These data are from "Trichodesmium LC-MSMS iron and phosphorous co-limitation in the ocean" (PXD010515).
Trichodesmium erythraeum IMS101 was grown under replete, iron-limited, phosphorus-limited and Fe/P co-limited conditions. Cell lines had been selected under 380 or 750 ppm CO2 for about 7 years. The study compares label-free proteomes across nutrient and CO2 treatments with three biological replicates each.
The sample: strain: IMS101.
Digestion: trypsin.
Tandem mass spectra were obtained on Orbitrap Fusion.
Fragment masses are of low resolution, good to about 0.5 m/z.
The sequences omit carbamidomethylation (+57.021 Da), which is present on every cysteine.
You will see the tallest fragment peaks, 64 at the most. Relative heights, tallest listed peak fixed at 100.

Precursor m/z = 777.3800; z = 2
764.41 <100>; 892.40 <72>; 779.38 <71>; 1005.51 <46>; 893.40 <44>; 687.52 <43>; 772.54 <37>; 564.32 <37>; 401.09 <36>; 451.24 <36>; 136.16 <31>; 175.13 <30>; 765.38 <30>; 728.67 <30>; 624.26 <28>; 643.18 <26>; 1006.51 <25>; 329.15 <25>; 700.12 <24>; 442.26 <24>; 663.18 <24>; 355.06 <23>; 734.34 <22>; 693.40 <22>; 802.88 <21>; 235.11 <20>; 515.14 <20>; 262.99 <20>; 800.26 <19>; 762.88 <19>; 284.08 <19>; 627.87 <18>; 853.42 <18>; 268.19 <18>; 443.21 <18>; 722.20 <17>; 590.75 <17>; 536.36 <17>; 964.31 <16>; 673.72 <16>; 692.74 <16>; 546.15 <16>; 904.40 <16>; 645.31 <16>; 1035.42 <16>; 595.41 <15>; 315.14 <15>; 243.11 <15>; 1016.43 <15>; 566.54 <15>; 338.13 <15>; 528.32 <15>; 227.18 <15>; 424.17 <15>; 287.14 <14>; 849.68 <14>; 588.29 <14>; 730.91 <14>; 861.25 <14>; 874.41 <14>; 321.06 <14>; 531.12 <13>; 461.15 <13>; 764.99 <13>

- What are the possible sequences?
  FDDGNLQAEIIYR
Match confidence: confident

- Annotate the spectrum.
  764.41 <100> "y6"; 892.40 <72> "y7"; 779.38 <71> "n/a"; 1005.51 <46> "y8"; 893.40 <44> "y7 iso1"; 687.52 <43> "n/a"; 772.54 <37> "n/a"; 564.32 <37> "y4"; 401.09 <36> "n/a"; 451.24 <36> "y3"; 136.16 <31> "immonium Y"; 175.13 <30> "y1"; 765.38 <30> "n/a"; 728.67 <30> "n/a"; 624.26 <28> "n/a"; 643.18 <26> "n/a"; 1006.51 <25> "y8 iso1"; 329.15 <25> "n/a"; 700.12 <24> "n/a"; 442.26 <24> "n/a"; 663.18 <24> "n/a"; 355.06 <23> "n/a"; 734.34 <22> "n/a"; 693.40 <22> "y5"; 802.88 <21> "n/a"; 235.11 <20> "a2"; 515.14 <20> "n/a"; 262.99 <20> "b2"; 800.26 <19> "n/a"; 762.88 <19> "n/a"; 284.08 <19> "n/a"; 627.87 <18> "n/a"; 853.42 <18> "n/a"; 268.19 <18> "n/a"; 443.21 <18> "n/a"; 722.20 <17> "n/a"; 590.75 <17> "n/a"; 536.36 <17> "n/a"; 964.31 <16> "n/a"; 673.72 <16> "n/a"; 692.74 <16> "n/a"; 546.15 <16> "n/a"; 904.40 <16> "n/a"; 645.31 <16> "b6-NH3"; 1035.42 <16> "n/a"; 595.41 <15> "n/a"; 315.14 <15> "n/a"; 243.11 <15> "n/a"; 1016.43 <15> "n/a"; 566.54 <15> "n/a"; 338.13 <15> "y2"; 528.32 <15> "n/a"; 227.18 <15> "n/a"; 424.17 <15> "n/a"; 287.14 <14> "n/a"; 849.68 <14> "n/a"; 588.29 <14> "n/a"; 730.91 <14> "n/a"; 861.25 <14> "n/a"; 874.41 <14> "y7-H2O"; 321.06 <14> "n/a"; 531.12 <13> "b5-H2O"; 461.15 <13> "n/a"; 764.99 <13> "n/a"

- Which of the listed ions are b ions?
  b2.

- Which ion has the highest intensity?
  m/z 764.41 = y6; the last 6 residues (AEIIYR), charge 1+.

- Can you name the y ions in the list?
  y1, y2, y3, y4, y5, y6, y7 and y8.

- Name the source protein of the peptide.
  WD-40 repeat (Tery_3932, Q10XR1), residues 287 to 299.